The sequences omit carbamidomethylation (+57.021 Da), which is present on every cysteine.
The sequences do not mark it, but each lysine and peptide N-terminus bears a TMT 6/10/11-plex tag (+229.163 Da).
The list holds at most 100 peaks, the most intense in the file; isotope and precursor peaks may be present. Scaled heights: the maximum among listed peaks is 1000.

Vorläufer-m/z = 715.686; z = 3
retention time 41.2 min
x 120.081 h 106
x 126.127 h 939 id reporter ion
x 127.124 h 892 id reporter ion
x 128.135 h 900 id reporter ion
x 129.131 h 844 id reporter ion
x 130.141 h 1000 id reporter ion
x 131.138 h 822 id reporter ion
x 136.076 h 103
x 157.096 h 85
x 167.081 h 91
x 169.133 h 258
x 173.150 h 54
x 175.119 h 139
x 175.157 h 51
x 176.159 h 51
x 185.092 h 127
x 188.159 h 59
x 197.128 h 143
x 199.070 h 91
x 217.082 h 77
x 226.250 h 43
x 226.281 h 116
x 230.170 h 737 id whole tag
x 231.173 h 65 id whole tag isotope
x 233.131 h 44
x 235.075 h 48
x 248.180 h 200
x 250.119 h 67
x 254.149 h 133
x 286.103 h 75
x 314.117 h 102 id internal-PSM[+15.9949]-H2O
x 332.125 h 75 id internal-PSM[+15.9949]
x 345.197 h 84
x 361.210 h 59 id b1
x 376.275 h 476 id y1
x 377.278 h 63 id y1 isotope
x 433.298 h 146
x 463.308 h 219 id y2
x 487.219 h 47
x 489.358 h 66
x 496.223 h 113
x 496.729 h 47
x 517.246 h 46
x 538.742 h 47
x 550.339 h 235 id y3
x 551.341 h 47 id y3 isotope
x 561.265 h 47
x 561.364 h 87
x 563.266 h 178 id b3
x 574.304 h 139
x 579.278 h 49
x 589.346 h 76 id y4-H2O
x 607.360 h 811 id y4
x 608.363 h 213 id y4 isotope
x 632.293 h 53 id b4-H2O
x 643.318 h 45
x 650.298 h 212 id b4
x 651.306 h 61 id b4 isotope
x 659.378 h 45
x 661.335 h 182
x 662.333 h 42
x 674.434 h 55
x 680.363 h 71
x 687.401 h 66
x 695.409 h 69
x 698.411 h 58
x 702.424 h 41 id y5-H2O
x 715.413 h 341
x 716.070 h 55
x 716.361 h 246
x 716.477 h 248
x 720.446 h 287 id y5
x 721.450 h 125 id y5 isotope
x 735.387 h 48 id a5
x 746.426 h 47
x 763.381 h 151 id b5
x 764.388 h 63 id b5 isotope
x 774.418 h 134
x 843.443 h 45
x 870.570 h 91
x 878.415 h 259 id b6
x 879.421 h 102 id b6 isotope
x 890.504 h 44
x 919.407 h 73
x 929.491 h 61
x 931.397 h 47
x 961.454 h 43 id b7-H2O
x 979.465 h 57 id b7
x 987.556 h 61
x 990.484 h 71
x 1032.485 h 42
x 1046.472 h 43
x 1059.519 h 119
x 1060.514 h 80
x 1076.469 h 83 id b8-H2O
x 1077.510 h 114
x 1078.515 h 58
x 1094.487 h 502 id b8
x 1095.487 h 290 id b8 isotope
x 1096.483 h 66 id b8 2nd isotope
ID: MSDSLDTDPSM[+15.9949]LGSSK (confident)
PTMs: oxidation on M11; Order not fixed by the main ion series: S2-D3, P9-M11

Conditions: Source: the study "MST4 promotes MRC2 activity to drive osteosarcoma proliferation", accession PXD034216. The sample originates from Homo sapiens. The sample: strain: SaOS-2; material: osteosarcoma cells; tmt mix: MST4 overexpression and empty vector control, three replicates each. Digestion protease: trypsin. Instrument = Orbitrap Fusion; fragmentation = HCD.